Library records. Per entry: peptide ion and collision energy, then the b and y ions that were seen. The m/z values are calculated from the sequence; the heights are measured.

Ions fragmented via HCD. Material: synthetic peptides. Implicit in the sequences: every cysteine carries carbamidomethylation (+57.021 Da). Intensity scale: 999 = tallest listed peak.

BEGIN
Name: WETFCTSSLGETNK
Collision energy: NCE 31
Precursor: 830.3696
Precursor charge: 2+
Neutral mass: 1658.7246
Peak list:
147.11 ; intensité 510 = y1
261.16 ; intensité 326 = y2
316.13 ; intensité 999 = b2
362.20 ; intensité 385 = y3
417.18 ; intensité 471 = b3
491.25 ; intensité 124 = y4
548.27 ; intensité 729 = y5
548.75 ; intensité 11 = y10(2+)
564.25 ; intensité 99 = b4
622.28 ; intensité 11 = y11(2+)
661.35 ; intensité 306 = y6
724.28 ; intensité 26 = b5
748.38 ; intensité 395 = y7
835.42 ; intensité 471 = y8
936.46 ; intensité 471 = y9
1096.49 ; intensité 820 = y10
1243.56 ; intensité 428 = y11
1344.61 ; intensité 672 = y12
1473.65 ; intensité 123 = y13
END

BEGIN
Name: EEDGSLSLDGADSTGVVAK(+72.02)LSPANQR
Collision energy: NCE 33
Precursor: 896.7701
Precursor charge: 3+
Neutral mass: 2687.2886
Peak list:
175.12 ; intensité 184 = y1
259.09 ; intensité 32 = b2
293.16 ; intensité 33 = y5(2+)
303.18 ; intensité 47 = y2
417.22 ; intensité 44 = y3
431.14 ; intensité 22 = b4
488.26 ; intensité 36 = y4
518.17 ; intensité 29 = b5
585.31 ; intensité 684 = y5
631.26 ; intensité 36 = b6
672.34 ; intensité 999 = y6
718.29 ; intensité 39 = b7
785.43 ; intensité 617 = y7
946.40 ; intensité 43 = b9
985.54 ; intensité 278 = y8
1056.58 ; intensité 460 = y9
1074.46 ; intensité 38 = b11
1155.65 ; intensité 173 = y10
1189.49 ; intensité 36 = b12
1311.74 ; intensité 41 = y12
1377.57 ; intensité 24 = b14
1412.79 ; intensité 25 = y13
1434.59 ; intensité 33 = b15
1533.66 ; intensité 23 = b16
1703.76 ; intensité 34 = b18
END

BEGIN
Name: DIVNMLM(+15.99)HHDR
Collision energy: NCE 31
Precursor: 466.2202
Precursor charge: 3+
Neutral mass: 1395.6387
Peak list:
175.12 ; intensité 848 = y1
229.12 ; intensité 878 = b2
282.64 ; intensité 27 = y4(2+)
290.15 ; intensité 309 = y2
328.19 ; intensité 57 = b3
356.15 ; intensité 171 = y5(2+)
412.70 ; intensité 194 = y6(2+)
427.20 ; intensité 436 = y3
478.22 ; intensité 355 = y7(2+)
485.73 ; intensité 9 = b8(2+)
535.24 ; intensité 637 = y8(2+)
564.26 ; intensité 420 = y4
584.77 ; intensité 999 = y9(2+)
686.35 ; intensité 9 = b6
711.30 ; intensité 261 = y5
824.38 ; intensité 238 = y6
833.39 ; intensité 15 = b7
955.42 ; intensité 130 = y7
1107.51 ; intensité 14 = b9
END

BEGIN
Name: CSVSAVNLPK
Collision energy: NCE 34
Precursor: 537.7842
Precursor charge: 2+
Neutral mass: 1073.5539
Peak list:
147.11 ; intensité 616 = y1
244.17 ; intensité 861 = y2
248.07 ; intensité 413 = b2
347.14 ; intensité 160 = b3
357.25 ; intensité 225 = y3
570.36 ; intensité 217 = y5
641.40 ; intensité 247 = y6
728.43 ; intensité 999 = y7
827.50 ; intensité 548 = y8
914.53 ; intensité 172 = y9
END

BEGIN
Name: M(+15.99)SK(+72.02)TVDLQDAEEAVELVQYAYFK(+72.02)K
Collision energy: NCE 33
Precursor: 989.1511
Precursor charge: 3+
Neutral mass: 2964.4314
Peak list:
147.11 ; intensité 351 = y1
347.23 ; intensité 999 = y2
432.21 ; intensité 146 = b7(2+)
435.19 ; intensité 457 = b3
494.30 ; intensité 890 = y3
496.24 ; intensité 123 = b8(2+)
536.24 ; intensité 415 = b4
553.76 ; intensité 401 = b9(2+)
589.27 ; intensité 396 = b10(2+)
635.31 ; intensité 560 = b5
653.80 ; intensité 305 = b11(2+)
657.36 ; intensité 851 = y4
718.32 ; intensité 231 = b12(2+)
728.40 ; intensité 579 = y5
730.40 ; intensité 80 = y11(2+)
750.33 ; intensité 588 = b6
753.84 ; intensité 420 = b13(2+)
803.37 ; intensité 94 = b14(2+)
863.42 ; intensité 361 = b7
891.46 ; intensité 735 = y6
991.48 ; intensité 347 = b8
1019.52 ; intensité 546 = y7
1106.50 ; intensité 345 = b9
1118.59 ; intensité 707 = y8
1177.54 ; intensité 248 = b10
1231.67 ; intensité 427 = y9
1306.58 ; intensité 142 = b11
1360.71 ; intensité 497 = y10
1435.63 ; intensité 89 = b12
1459.78 ; intensité 215 = y11
1506.66 ; intensité 158 = b13
1530.82 ; intensité 119 = y12
END